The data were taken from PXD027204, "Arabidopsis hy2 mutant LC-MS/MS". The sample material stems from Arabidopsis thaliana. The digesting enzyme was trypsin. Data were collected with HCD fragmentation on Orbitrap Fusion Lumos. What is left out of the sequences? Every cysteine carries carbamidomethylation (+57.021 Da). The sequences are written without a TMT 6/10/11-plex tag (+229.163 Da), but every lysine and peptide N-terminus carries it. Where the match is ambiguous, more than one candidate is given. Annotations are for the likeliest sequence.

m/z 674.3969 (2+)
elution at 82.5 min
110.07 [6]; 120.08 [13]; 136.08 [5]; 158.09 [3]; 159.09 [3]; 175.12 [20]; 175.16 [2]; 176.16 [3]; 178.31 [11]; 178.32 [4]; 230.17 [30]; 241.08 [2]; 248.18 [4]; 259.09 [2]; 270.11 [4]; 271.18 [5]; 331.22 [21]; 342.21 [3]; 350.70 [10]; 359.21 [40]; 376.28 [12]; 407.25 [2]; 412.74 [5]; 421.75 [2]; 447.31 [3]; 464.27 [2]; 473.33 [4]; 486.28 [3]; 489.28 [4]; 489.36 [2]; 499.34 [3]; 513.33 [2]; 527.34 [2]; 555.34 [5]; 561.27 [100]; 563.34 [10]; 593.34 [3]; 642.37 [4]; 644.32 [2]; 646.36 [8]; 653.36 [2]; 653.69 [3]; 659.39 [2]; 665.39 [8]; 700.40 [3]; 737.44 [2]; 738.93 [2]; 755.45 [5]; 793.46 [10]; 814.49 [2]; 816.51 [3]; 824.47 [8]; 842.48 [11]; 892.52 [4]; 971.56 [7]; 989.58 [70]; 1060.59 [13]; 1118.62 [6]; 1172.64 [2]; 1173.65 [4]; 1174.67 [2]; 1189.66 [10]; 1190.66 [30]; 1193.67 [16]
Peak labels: 175.12 [y1 +R], 593.34 [y5], 793.46 [y7 +SL], 892.52 [y8 +V], 989.58 [y9 +P], 359.21 [b1 +E], 555.34 [b3 +PV], 642.37 [b4 +S], 755.45 [b5 +L], 842.48 [b6 +S], 1060.59 [b8 +FA], 158.09 [y1-NH3], 271.18 [y2-NH3], 342.21 [y3-NH3], 489.28 [y4-NH3], 971.56 [y9-H2O], 737.44 [b5-H2O], 824.47 [b6-H2O], 331.22 [a1], 527.34 [a3], 814.49 [a6], 665.39 [prec-H2O^2], 120.08 [imm(F)], 230.17 [intact tag]
Rank 1: EPVSLSFALR 99%
Modified residues: only the fixed ones | Calculated monoisotopic mass: 1346.7761 Da | Precursor error: +2.3 ppm | Matched intensity: 49% | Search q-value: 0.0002 | Neutral mass: 1346.779 Da